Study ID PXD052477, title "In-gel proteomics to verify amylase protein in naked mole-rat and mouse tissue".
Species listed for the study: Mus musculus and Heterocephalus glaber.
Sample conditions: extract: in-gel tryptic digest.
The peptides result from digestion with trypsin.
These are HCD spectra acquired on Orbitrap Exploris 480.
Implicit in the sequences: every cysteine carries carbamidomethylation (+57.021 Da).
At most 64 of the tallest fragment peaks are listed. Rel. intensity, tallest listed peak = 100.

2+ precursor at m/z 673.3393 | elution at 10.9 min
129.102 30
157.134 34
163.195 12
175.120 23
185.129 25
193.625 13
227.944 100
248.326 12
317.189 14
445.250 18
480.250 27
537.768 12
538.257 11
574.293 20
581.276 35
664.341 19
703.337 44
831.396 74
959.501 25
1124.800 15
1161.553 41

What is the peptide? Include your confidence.
ALSDKQEEQAAR, probability 0.99

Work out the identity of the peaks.
157.134 a2 | 175.120 y1 | 185.129 b2 | 317.189 y3 | 445.250 y4 | 480.250 y8(2+) | 537.768 y9(2+) | 574.293 y5 | 581.276 y10(2+) | 664.341 p-H2O(2+) | 703.337 y6 | 831.396 y7 | 959.501 y8 | 1161.553 y10

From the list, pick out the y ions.
y1, y3, y4, y5, y6, y7, y8, y9 and y10.